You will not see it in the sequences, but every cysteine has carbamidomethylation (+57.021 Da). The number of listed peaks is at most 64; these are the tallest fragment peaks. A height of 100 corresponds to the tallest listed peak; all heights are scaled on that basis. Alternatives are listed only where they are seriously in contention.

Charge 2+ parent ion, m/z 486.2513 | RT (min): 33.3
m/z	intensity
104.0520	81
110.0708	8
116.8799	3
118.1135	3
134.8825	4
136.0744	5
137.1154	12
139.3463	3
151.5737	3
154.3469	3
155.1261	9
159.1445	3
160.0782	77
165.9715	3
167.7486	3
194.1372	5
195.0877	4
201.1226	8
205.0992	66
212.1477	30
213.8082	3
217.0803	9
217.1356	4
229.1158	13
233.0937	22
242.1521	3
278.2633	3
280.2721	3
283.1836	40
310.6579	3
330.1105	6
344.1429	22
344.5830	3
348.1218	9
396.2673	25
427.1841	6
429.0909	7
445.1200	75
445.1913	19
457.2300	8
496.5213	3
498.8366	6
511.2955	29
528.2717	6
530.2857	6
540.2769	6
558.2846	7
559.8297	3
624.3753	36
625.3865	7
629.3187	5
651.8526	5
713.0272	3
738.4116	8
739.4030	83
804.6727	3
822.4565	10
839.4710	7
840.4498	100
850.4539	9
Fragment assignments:
| m/z | ion |
|---|---|
| 840.4498 | y8 |
| 739.4030 | y7 |
| 104.0520 | Imm-M |
| 205.0992 | a2 |
| 283.1836 | y3 |
| 624.3753 | y6 |
| 212.1477 | y2 |
| 511.2955 | y5 |
| 396.2673 | y4 |
| 344.1429 | int DLD |
| 233.0937 | b2 |
| 445.1913 | int TDLD |
| 229.1158 | int DL |
| 137.1154 | y1-H2O |
| 217.0803 | int TD |
| 155.1261 | y1 |
| 348.1218 | b3 |
| 457.2300 | int DLDL |
| 201.1226 | int DL-CO |
| 330.1105 | b3-H2O |
| 194.1372 | y2-H2O |
Top candidate: MTDLDLAGK[+8.0142], 99%
Molecular formula: C34[13C]6H70N8[15N]2O15S | Matched intensity: 66% | Organism: Escherichia coli | Measured neutral mass: 970.488 Da

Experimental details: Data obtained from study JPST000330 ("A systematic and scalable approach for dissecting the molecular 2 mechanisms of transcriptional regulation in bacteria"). The sample comes from Escherichia coli. The proteins were cleaved with trypsin. Fragmentation: HCD; instrument: LTQ Orbitrap Elite.